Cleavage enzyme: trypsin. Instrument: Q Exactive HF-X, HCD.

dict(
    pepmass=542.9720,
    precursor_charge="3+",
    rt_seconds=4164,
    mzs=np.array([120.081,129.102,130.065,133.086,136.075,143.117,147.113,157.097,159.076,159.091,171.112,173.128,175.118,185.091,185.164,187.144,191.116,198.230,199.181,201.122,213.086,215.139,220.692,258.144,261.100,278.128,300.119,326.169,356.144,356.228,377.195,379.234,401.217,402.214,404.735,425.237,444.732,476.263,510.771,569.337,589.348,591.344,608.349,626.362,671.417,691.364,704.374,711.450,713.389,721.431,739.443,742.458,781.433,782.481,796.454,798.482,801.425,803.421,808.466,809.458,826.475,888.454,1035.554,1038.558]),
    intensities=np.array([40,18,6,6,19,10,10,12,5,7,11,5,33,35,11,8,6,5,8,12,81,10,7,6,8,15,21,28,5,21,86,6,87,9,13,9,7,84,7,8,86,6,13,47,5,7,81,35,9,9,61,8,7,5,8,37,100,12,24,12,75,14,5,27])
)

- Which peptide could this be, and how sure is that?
  * ELRGLGLSPDLVVCR (confidence 0.99)

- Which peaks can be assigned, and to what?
  143.117 (GL-CO internal), 157.097 (SP-CO internal), 171.112 (GL internal), 173.128 (LS-CO internal), 175.118 (y1), 185.091 (SP internal), 191.116 (b3-H2O²⁺), 201.122 (LS internal), 213.086 (PD internal), 215.139 (a2), 258.144 (GLS internal), 261.100 (y2-NH3), 278.128 (y2), 300.119 (SPD internal), 326.169 (PDL internal), 377.195 (y3), 401.217 (y7²⁺), 404.735 (b8-H2O²⁺), 425.237 (PDLV internal), 444.732 (y8²⁺), 476.263 (y4), 510.771 (b10-H2O²⁺), 569.337 (b5), 589.348 (y5), 608.349 (b6-H2O), 626.362 (b6), 704.374 (y6), 711.450 (a7), 721.431 (b7-H2O), 739.443 (b7), 798.482 (a8), 801.425 (y7), 808.466 (b8-H2O), 826.475 (b8), 888.454 (y8), 1038.558 (b10)

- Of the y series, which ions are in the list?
  y1, y2, y3, y4, y5, y6, y7 and y8.

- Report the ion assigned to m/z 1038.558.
  The signal at m/z 1038.558 is annotated b10: the first 10 residues (ELRGLGLSPD), charge 1+.